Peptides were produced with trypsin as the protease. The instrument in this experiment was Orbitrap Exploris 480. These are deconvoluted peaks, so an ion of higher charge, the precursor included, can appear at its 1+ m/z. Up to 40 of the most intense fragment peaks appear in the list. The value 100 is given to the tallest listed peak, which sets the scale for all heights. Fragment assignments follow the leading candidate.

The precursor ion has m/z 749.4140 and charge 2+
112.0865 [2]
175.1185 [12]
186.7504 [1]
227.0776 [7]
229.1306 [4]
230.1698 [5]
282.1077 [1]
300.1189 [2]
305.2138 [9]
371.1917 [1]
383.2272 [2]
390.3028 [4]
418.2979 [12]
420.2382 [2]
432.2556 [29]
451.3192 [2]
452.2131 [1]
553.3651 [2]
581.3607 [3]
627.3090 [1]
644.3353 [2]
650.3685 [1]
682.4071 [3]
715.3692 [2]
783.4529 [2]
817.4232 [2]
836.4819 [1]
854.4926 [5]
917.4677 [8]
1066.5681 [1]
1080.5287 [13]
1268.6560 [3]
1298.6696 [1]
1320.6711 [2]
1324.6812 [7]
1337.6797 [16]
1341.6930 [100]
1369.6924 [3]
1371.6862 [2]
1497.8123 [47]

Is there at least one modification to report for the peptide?
Yes, specifically a TMTpro tag on the N-terminus.

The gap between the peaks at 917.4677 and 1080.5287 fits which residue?
Here the gap is 163.0610, a match for tyrosine (Y) with its residue mass of 163.0633.

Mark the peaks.
m/z 112.09: imm R-NH3
m/z 175.12: y1
m/z 229.13: y2-NH3
m/z 282.11: PDS-H2O internal
m/z 300.12: PDS internal
m/z 305.21: tag ion
m/z 371.19: TTAP internal
m/z 390.30: a1
m/z 418.30: b1
m/z 432.26: y4
m/z 553.37: a2
m/z 581.36: b2
m/z 627.31: y6-NH3
m/z 644.34: y6
m/z 682.41: b3
m/z 715.37: y7
m/z 783.45: b4
m/z 836.48: b5-H2O
m/z 854.49: b5
m/z 917.47: y9
m/z 1066.57: b7
m/z 1080.53: y10
m/z 1497.81: p

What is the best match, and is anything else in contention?
[TMTpro]-LYTTAPDSVAR
Posterior probability: 0.99

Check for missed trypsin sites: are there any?
It has none.